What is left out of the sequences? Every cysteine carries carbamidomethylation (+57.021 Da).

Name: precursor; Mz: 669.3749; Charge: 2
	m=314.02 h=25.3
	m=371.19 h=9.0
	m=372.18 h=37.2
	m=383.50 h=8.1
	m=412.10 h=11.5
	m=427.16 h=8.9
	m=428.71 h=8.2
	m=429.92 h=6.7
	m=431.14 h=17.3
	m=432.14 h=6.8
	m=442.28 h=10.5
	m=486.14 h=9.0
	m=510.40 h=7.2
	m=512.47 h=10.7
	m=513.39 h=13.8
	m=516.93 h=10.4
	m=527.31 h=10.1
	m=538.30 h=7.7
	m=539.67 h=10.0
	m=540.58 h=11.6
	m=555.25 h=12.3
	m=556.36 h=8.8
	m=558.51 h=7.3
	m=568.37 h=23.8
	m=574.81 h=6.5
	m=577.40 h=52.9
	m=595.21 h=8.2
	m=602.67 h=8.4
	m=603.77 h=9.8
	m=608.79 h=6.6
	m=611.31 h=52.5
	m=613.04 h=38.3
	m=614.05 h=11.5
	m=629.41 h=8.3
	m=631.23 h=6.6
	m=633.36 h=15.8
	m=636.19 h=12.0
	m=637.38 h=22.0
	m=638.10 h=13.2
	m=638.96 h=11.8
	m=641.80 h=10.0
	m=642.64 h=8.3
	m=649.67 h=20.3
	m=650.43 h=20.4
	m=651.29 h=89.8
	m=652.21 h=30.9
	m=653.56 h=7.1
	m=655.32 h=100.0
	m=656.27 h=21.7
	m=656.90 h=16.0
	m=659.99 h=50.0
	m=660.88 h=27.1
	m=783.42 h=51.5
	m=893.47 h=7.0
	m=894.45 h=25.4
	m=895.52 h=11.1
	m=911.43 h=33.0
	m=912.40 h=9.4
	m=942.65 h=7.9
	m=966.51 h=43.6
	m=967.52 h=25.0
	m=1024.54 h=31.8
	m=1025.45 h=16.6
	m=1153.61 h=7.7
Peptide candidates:
1. IAEIQKPGEPQK (high, 99%)
Mods: none
Formula: C59H100N16O19
Backbone bonds with an ion: 7 of 11
Measured neutral mass: 1336.735 Da
Order not shown by the fragments: P7-E9, P10-K12
What each peak is: b3 = 314.02, y3 = 372.18, b4 = 427.16, a5 = 527.31, b5-NH3 = 538.30, b5 = 555.25, y10 2+ = 577.40, y11 2+ = 613.04, y6 = 655.32, y6 isotope = 656.27, parent-H2O 2+ = 659.99, y7 = 783.42, y8-H2O = 893.47, y8-NH3 = 894.45, y8-NH3 isotope = 895.52, y8 = 911.43, y8 isotope = 912.40, b9 = 966.51, b9 isotope = 967.52, y9 = 1024.54, y9 isotope = 1025.45, y10 = 1153.61

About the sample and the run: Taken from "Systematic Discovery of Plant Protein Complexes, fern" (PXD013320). The sample analysed here came from Ceratopteris richardii. The sample: run type: fraction series; material: frond extract; extract: native extract, size exclusion chromatography. The proteins had been digested by trypsin. The mass spectrometer was Orbitrap Fusion. Low-resolution MS/MS; allow 0.5 m/z on fragment masses.